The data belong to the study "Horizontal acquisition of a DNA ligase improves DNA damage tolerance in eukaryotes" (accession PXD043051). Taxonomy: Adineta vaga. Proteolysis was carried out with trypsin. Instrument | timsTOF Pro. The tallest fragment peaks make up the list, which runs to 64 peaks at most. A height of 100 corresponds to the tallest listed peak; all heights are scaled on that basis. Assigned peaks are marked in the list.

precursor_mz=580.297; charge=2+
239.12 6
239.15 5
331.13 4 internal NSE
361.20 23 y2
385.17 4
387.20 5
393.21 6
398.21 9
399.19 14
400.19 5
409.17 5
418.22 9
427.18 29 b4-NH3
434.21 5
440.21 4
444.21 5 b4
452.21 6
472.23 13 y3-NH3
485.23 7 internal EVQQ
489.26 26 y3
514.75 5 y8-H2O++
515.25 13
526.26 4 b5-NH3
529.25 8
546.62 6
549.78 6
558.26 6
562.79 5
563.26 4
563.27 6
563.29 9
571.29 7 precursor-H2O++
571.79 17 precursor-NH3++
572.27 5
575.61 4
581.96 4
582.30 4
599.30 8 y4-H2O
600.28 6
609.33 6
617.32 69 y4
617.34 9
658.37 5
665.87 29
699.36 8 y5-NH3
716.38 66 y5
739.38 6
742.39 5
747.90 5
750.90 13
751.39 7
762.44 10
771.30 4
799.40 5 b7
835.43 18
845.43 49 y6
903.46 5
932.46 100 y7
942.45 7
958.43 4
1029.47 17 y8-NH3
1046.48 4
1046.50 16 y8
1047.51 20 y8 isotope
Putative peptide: LNSEVQQWR - 99%
Chemical formula: C50H78N16O16 | Calculated monoisotopic mass: 1158.5782 Da | Bonds covered: 7 of 8 | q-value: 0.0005 | Measured neutral mass: 1158.579 Da